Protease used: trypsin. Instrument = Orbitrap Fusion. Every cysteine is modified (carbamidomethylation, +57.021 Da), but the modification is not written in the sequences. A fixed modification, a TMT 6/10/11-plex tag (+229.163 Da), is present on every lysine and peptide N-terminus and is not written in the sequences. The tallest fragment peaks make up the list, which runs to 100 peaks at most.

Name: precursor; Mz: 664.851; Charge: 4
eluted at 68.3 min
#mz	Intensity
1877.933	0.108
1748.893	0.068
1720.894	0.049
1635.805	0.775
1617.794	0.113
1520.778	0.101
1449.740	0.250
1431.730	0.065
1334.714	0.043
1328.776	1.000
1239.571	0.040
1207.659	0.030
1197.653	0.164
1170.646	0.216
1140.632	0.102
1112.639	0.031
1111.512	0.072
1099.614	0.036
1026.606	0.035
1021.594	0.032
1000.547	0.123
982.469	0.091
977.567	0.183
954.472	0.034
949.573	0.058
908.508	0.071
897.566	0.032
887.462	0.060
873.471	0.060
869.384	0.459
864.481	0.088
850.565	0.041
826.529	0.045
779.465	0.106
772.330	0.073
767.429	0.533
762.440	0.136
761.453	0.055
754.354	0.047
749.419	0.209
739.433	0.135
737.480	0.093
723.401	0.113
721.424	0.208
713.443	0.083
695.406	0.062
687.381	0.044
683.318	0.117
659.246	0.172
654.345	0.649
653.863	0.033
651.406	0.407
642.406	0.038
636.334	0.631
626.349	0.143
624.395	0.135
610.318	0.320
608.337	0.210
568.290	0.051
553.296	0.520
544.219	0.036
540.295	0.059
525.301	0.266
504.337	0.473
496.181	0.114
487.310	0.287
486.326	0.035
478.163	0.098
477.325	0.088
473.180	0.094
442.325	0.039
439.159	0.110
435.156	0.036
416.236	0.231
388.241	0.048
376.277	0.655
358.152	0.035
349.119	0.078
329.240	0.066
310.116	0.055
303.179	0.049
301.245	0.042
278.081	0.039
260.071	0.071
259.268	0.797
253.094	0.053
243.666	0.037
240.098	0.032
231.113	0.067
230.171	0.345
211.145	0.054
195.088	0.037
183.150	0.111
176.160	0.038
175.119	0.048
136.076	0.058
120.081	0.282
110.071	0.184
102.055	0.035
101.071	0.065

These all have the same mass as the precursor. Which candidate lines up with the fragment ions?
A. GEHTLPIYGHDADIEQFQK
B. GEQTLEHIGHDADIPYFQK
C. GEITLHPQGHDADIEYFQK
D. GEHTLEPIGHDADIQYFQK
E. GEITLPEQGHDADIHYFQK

A, GEHTLPIYGHDADIEQFQK. A count of matched b and y ions gives 21 for A, 5 for B, 5 for C, 8 for D and 4 for E.

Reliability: almost certain
Labelled peaks:
mz,ion
101.071,immonium Q
102.055,immonium E
110.071,immonium H
120.081,immonium F
136.076,immonium Y
183.150,int LP-CO
195.088,int GH
211.145,int LP
230.171,tag ion
253.094,int HD
310.116,int GHD
358.152,int YGH
376.277,y1
388.241,a2
416.236,b2
439.159,int HDAD
473.180,int YGHD
486.326,y2-H2O
487.310,y2-NH3
504.337,y2
525.301,a3
553.296,b3
568.290,int PIYGH
626.349,a4
636.334,b4-H2O
651.406,y3
654.345,b4
683.318,int PIYGHD
739.433,a5
749.419,b5-H2O
761.453,y4-H2O
762.440,y4-NH3
767.429,b5
779.465,y4
864.481,b6
908.508,y5
949.573,a7
977.567,b7
1021.594,y6
1112.639,a8
1140.632,b8
1197.653,b9
1207.659,y8
1334.714,b10
1431.730,b11-H2O
1449.740,b11
1520.778,b12
1617.794,b13-H2O
1635.805,b13
1720.894,a14
1748.893,b14
1877.933,b15